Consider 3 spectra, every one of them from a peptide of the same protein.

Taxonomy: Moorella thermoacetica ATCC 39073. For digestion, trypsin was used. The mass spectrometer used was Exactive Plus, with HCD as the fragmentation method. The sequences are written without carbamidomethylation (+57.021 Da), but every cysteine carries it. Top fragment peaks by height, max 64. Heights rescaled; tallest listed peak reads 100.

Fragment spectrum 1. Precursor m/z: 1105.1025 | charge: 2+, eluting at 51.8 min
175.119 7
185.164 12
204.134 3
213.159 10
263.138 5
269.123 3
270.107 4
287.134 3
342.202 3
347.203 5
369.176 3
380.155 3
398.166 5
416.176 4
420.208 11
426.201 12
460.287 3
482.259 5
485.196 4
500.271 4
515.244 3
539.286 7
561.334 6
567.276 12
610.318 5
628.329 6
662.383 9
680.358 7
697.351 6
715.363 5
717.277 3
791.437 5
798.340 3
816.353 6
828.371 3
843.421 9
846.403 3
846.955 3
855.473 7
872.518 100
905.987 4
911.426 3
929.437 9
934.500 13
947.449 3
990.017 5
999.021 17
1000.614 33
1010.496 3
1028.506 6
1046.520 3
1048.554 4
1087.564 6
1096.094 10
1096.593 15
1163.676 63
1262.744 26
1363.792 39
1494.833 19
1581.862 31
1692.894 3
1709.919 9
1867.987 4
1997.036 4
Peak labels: 175.119 y1, 347.203 y3, 460.287 y4, 561.334 y5, 662.383 y6, 872.518 y8, 1000.614 y9, 1163.676 y10, 1262.744 y11, 1363.792 y12, 1494.833 y13, 1581.862 y14, 791.437 y14^2+, 1709.919 y15, 855.473 y15^2+, 905.987 y16^2+, 1867.987 y17, 934.500 y17^2+, 1997.036 y18, 999.021 y18^2+, 1048.554 y19^2+, 213.159 b2, 342.202 b3, 500.271 b5, 628.329 b6, 715.363 b7, 846.403 b8, 947.449 b9, 1046.520 b10, 1692.894 y15-17, 846.955 y15-17^2+, 990.017 y18-18^2+, 482.259 b5-18, 610.318 b6-18, 697.351 b7-18, 929.437 b9-18, 1028.506 b10-18, 185.164 a2, 1096.094 p-18^2+, 1096.593 p-17^2+, 263.138 internal VY, 269.123 internal GTQ-18, 287.134 internal GTQ, 416.176 internal EGTQ
Candidate sequences: {"IVEGTQSMTVYKPITTLATR": "secure"}

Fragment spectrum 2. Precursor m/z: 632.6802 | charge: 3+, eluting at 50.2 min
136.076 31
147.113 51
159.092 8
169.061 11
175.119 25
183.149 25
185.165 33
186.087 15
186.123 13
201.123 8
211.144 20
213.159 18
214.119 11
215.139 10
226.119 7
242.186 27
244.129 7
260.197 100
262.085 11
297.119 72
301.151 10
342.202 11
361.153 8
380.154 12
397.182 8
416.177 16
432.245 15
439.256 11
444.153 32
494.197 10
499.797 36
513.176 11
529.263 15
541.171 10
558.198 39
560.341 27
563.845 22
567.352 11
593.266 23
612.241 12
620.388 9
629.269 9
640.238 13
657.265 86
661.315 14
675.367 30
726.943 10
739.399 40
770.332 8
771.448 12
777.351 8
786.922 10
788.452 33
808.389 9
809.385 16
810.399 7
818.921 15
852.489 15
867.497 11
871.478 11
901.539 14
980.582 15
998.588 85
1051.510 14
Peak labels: 147.113 y1, 260.197 y2, 432.245 y4, 560.341 y5, 675.367 y6, 788.452 y7, 901.539 y8, 998.588 y9, 499.797 y9^2+, 563.845 y10^2+, 620.388 y11^2+, 726.943 y13^2+, 169.061 b2, 297.119 b3, 444.153 b4, 558.198 b5, 657.265 b6, 818.921 b15^2+, 242.186 y2-18, 980.582 y9-18, 380.154 b4-64, 494.197 b5-64, 541.171 b5-17, 593.266 b6-64, 640.238 b6-17, 629.269 a6, 183.149 internal PL-28, 185.165 internal VL-28, 186.087 internal GQ, 186.123 internal KG, 211.144 internal PL, 213.159 internal VL, 214.119 internal NV, 244.129 internal DK, 262.085 internal M[Oxidation]N, 301.151 internal DKG, 342.202 internal LID, 361.153 internal M[Oxidation]NV, 416.177 internal DKGD, 439.256 internal PLID, 567.352 internal PLIDK
Candidate sequences: {"[Gln->pyro-Glu]-QGQM[Oxidation]NVLKPLIDKGDIK": "secure"}

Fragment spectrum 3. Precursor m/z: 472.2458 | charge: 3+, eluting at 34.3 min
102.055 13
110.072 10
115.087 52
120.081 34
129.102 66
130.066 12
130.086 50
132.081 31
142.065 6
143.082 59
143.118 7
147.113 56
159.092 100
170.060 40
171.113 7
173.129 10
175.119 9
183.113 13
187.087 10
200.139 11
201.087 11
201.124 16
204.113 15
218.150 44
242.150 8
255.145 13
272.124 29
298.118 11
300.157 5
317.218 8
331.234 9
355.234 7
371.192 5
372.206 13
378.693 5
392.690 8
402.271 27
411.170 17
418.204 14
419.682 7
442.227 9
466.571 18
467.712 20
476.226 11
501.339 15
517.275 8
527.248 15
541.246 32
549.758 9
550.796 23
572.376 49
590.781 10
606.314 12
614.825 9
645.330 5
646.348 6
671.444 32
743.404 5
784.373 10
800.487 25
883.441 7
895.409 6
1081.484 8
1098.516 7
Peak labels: 147.113 y1, 218.150 y2, 317.218 y3, 550.796 y9^2+, 614.825 y10^2+, 419.682 b6^2+, 476.226 b7^2+, 1098.516 b8, 549.758 b8^2+, 129.102 y1-18, 130.086 y1-17, 200.139 y2-18, 201.124 y2-17, 606.314 y10-17^2+, 298.118 b2-17, 411.170 b6-17^2+, 467.712 b7-17^2+, 1081.484 b8-17, 541.246 b8-17^2+, 590.781 b9-17^2+, 466.571 p-17^3+, 143.118 internal VA-28, 171.113 internal VA, 110.072 H immonium, 120.081 F immonium, 159.092 W immonium
Candidate sequences: {"WQHDRDLFVAK": "secure"}
Further peaks fit a co-eluting peptide: AAEVAVALAK (2+, m/z 471.78): 143.082 b2, 272.124 b3, 331.234 y3, 371.192 b4, 402.271 y4, 442.227 b5, 501.339 y5, 572.376 y6, 671.444 y7, 800.487 y8

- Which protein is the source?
  D-xylose-binding periplasmic protein (Moth_2022, Q2RGX1).

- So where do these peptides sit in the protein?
  WQHDRDLFVAK (63-73), QGQMNVLKPLIDKGDIK (189-205), IVEGTQSMTVYKPITTLATR (277-296).

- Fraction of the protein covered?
  Covered residues: 48/381 (13%).